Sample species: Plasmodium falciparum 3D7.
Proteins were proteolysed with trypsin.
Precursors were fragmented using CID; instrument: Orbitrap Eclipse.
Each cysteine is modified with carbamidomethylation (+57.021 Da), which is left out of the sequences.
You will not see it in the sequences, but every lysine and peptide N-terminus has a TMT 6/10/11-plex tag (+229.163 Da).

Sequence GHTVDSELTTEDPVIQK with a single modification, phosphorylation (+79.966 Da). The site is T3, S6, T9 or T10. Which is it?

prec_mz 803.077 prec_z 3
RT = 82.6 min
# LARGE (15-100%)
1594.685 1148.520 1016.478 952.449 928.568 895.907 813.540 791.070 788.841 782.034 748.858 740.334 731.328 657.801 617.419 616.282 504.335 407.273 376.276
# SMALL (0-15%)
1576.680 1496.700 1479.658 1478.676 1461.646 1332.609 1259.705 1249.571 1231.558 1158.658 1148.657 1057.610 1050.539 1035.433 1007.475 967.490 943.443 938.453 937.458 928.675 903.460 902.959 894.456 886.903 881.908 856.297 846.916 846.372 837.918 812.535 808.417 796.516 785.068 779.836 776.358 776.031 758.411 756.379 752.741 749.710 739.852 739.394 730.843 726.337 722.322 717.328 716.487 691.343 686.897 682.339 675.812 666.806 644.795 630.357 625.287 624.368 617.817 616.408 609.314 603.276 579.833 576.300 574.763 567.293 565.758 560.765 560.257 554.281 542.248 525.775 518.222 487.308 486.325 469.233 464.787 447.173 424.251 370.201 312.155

Localized to S6: GHTVDS[Phospho]ELTTEDPVIQK. ion(s): b5++ at 370.201, b4 at 624.368 and b5 at 739.394 | fits: S6 | does not fit: T3. Fits S6, not T9: b8++ at 574.763, b8 at 1148.520 and y9 at 1259.705. On the basis of b8++ at 574.763, b8 at 1148.520 and y8 at 1158.658, the site that fits is S6, not T10.

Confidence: very strong, 99%
Explained peaks: y5 813.540, y2 504.335, b12-H3PO4++ 748.858, b15++ 952.449, b14++ 895.907, y6 928.568, y3 617.419, b16++ 1016.478, b11++ 740.334, b11-H2O++ 731.328, b9-H2O++ 616.282, y5++ 407.273, b12-H2O++ 788.841, b12 1594.685, y1 376.276, b8 1148.520, y7 1057.610, b8++ 574.763, y8 1158.658, b10-H2O++ 666.806, y4 716.487, y9 1259.705, b13++ 846.372, b7-H3PO4++ 469.233, b5 739.394, y6++ 464.787, b15-H3PO4++ 903.460, b14-H3PO4++ 846.916, y2-NH3 487.308, b11 1479.658, b9++ 625.287, b14-H2O++ 886.903, b9-H2O 1231.558, y9++ 630.357, b15-H2O++ 943.443, b4 624.368, b11-H3PO4++ 691.343, b16-H2O++ 1007.475, int(TTED) 447.173, b16-H3PO4++ 967.490, b8-H3PO4++ 525.775, b7-H3PO4 937.458, y8++ 579.833, y2-H2O 486.325, b12-H3PO4 1496.700, b9 1249.571, b6-H3PO4 808.417, b12-H2O 1576.680, b8-H3PO4 1050.539, y5-NH3 796.516, b9-H3PO4++ 576.300, b7 1035.433, b5++ 370.201, b10-H2O 1332.609, b10++ 675.812, b7++ 518.222, b2 424.251, b11-H2O 1461.646, y10++ 686.897, int(DPV) 312.155, b8-H2O++ 565.758